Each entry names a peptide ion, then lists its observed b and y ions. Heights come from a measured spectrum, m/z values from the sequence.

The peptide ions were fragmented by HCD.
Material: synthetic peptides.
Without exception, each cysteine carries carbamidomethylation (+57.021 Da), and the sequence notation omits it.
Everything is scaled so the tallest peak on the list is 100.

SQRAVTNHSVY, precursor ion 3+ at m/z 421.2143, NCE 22
182.081	100	y1
186.603	2	b3 2+
216.098	3	b2
222.122	7	b4 2+
271.656	10	b5 2+
281.150	3	y2
322.180	3	b6 2+
360.669	4	y6 2+
368.182	1	y3
372.199	2	b3
410.203	1	y7 2+
443.236	14	b4
447.731	22	b8 2+
491.247	98	b9 2+
505.241	3	y4
523.773	20	y9 2+
540.781	92	b10 2+
542.305	9	b5
587.802	6	y10 2+
619.283	7	y5
643.352	1	b6
720.331	24	y6
757.395	4	b7
819.400	2	y7
894.454	1	b8

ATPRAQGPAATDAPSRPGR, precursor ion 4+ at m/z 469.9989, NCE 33
173.092	10	b2
175.119	2	y1
329.193	3	y3
335.193	4	y6 2+
341.685	1	b7 2+
370.712	55	y7 2+
390.212	1	b8 2+
399.211	4	y12 3+
425.730	1	b9 2+
428.225	6	y8 2+
478.749	9	y9 2+
514.268	17	y10 2+
536.617	1	y16 3+
549.786	15	y11 2+
568.968	100	y17 3+
598.313	4	y12 2+
602.650	2	y18 3+
625.342	1	b6
626.823	5	y13 2+
669.379	2	y6
682.363	5	b7
726.371	4	y15 2+
740.416	1	y7
774.898	1	b16 2+
850.453	1	b9
855.443	1	y8

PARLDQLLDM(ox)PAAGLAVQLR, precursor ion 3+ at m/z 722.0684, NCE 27
169.097	8	b2
175.119	3	y1
277.158	2	b5 2+
288.203	3	y2
325.198	3	b3
341.188	5	b6 2+
397.730	12	b7 2+
416.262	9	y3
454.272	5	b8 2+
498.303	67	y10 2+
511.785	68	b9 2+
515.330	16	y4
553.309	13	b5
571.821	16	y11 2+
585.303	66	b10 2+
629.335	2	y12 2+
633.829	10	b11 2+
669.348	32	b12 2+
681.368	12	b6
699.451	16	y6
704.866	14	b13 2+
733.377	13	b14 2+
756.473	94	y7
789.919	4	b15 2+
794.452	25	b7
825.438	4	b16 2+
827.510	85	y8
898.547	24	y9
907.536	24	b8
995.600	100	y10
1022.563	33	b9
1142.635	4	y11
1169.598	46	b10
1257.662	7	y12
1337.688	1	b12

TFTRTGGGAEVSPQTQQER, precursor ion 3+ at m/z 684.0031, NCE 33
175.119	8	y1
249.123	5	b2
304.162	4	y2
304.164	4	b5 2+
389.696	3	b8 2+
425.214	3	b9 2+
432.220	7	y3
443.723	49	y7 2+
487.239	10	y8 2+
489.736	11	b10 2+
506.272	3	b4
560.279	9	y4
582.786	5	b12 2+
601.294	3	y10 2+
661.326	29	y5
778.384	5	b8
789.385	17	y6
849.421	20	b9
886.438	100	y7
901.443	5	y17 2+
973.470	38	y8
978.464	71	b10
1072.538	7	y9
1077.532	12	b11
1164.564	19	b12

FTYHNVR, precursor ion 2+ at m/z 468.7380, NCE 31
175.119	17	y1
249.123	19	b2
263.148	66	y4 2+
274.187	7	y2
344.680	54	y5 2+
388.230	46	y3
395.204	43	y6 2+
525.289	94	y4
549.246	2	b4
663.289	1	b5
688.353	100	y5
762.357	1	b6
789.400	36	y6

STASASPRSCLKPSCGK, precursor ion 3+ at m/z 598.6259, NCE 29
147.113	2	y1
189.087	17	b2
204.134	2	y2
260.124	2	b3
347.156	3	b4
364.165	3	y3
451.197	1	y4
548.250	17	y5
645.326	11	y11 2+
676.345	2	y6
688.842	22	y12 2+
715.856	2	b14 2+
724.361	27	y13 2+
767.877	70	y14 2+
803.395	100	y15 2+
845.411	2	b9
853.919	3	y16 2+

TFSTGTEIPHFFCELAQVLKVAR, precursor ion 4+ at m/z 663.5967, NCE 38
175.119	36	y1
246.156	22	y2
249.123	30	b2
293.705	11	y5 2+
345.224	36	y3
442.787	16	y8 2+
473.319	69	y4
573.312	11	y14 3+
586.404	100	y5
605.663	31	y15 3+
685.472	66	y6
717.400	19	y12 2+
790.935	23	y13 2+
813.531	83	y7
859.464	26	y14 2+
884.568	89	y8
907.990	91	y15 2+
997.652	24	y9
1126.694	14	y10
1286.725	14	y11
1433.793	33	y12
1580.862	17	y13